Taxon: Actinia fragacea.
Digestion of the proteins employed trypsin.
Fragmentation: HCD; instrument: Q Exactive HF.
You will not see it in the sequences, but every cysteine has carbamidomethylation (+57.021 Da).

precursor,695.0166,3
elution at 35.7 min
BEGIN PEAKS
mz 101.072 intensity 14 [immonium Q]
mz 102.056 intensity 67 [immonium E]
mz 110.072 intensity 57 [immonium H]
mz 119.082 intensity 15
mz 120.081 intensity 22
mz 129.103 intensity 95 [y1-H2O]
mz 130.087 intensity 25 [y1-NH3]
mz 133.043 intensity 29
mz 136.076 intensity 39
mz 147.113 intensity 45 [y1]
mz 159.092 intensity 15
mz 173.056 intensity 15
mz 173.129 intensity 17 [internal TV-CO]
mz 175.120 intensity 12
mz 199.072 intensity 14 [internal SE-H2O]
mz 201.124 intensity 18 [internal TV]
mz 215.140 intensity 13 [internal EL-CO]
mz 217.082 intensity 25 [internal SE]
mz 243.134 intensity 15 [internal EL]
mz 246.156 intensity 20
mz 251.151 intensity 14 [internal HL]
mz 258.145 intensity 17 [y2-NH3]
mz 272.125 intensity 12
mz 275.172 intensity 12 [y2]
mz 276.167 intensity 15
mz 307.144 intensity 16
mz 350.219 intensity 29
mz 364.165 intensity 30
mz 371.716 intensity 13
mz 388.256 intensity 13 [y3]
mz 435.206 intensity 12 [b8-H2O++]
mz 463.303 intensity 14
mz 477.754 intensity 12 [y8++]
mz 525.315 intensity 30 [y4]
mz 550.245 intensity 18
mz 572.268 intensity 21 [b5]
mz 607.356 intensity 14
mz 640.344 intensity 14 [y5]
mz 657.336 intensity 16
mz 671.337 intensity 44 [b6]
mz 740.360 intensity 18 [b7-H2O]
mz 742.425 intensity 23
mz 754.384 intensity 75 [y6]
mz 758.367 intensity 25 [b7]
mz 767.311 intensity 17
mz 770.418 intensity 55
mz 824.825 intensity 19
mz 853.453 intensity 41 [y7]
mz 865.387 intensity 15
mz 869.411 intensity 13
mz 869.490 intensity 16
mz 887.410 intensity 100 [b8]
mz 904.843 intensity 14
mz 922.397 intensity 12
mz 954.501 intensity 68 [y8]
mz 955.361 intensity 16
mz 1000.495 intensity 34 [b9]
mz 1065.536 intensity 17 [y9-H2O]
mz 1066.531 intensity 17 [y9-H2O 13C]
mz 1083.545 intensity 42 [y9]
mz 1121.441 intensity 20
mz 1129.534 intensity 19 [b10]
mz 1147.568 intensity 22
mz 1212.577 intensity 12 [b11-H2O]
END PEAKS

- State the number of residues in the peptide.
  It has 18 residues.

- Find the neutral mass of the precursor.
  From (m/z − 1.00728) × 3 we get 2082.028 Da.

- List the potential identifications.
  KAQDEVSELQ[Deamidated]TVNDHLQK (almost certain, 99%)

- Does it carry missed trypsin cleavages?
  Yes: after K1 (1 in all).